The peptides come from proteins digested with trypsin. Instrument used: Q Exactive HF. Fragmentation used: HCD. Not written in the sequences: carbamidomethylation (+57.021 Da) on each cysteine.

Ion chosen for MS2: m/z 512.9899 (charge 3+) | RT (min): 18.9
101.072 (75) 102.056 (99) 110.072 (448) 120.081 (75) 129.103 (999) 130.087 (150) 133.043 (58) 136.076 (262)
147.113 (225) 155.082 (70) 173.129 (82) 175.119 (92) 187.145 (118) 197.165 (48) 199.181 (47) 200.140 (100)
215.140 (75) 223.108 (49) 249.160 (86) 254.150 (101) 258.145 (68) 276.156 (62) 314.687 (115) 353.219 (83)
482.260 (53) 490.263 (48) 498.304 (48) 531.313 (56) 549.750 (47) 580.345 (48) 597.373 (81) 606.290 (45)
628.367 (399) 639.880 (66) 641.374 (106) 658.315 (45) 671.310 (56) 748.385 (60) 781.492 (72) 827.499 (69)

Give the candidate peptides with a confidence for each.
1. KIQQVLAKPGVVEK - 99%

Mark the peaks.
101.072 → Q immonium
102.056 → E immonium
129.103 → y1-H2O
130.087 → y1-NH3
147.113 → y1
254.150 → int(PGV)
258.145 → y2-H2O
276.156 → y2
314.687 → y6^2
353.219 → b3-NH3
482.260 → int(PGVVE)
498.304 → b4
531.313 → y5
580.345 → b5-NH3
597.373 → b5
628.367 → y6
639.880 → y12-NH3^2
781.492 → b7
827.499 → y8